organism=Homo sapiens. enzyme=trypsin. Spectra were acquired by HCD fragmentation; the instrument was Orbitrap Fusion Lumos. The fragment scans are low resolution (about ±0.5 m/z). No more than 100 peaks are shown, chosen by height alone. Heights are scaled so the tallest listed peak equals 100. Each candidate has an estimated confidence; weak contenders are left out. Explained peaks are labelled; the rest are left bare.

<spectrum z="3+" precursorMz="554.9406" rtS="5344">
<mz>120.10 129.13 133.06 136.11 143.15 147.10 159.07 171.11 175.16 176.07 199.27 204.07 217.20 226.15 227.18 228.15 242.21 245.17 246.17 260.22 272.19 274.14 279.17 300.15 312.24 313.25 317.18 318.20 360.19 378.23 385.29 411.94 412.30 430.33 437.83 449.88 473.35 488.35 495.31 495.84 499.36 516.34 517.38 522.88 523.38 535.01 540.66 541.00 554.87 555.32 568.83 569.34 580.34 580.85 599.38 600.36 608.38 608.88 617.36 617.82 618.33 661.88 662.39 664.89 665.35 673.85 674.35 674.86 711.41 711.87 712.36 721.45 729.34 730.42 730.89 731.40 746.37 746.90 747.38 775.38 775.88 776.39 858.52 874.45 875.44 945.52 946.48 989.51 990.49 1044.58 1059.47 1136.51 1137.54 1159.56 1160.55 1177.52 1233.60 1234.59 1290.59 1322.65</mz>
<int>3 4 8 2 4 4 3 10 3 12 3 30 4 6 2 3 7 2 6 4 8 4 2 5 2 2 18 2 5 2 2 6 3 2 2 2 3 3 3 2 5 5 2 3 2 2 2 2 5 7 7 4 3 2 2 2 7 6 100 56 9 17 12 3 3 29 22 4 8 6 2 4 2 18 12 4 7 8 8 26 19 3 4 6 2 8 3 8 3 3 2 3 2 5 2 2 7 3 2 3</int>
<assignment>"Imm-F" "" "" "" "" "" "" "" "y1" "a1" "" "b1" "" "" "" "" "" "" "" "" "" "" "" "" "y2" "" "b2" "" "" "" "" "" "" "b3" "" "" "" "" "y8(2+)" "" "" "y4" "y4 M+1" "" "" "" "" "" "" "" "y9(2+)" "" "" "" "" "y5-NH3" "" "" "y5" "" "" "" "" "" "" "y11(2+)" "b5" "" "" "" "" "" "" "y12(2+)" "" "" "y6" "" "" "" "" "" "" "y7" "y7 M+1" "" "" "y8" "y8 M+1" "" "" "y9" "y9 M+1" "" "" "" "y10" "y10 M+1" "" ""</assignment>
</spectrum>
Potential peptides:
* [+43.0058]-C[+57.0215]ILPFDKETGFHR (prob. 0.90)
Mods: carbamylation on the N-terminus and carbamidomethylation on C1
Monoisotopic mass: 1661.7984 Da
Mass error: +0.9 ppm
Share of listed intensity explained: 42%
Cleavages seen: 11 of 12
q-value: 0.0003
Protein: SRA stem-loop-interacting RNA-binding protein, mitochondrial (SLIRP, Q9GZT3)
Protein's organism: Homo sapiens
Residues whose order the peaks leave open: G10-F11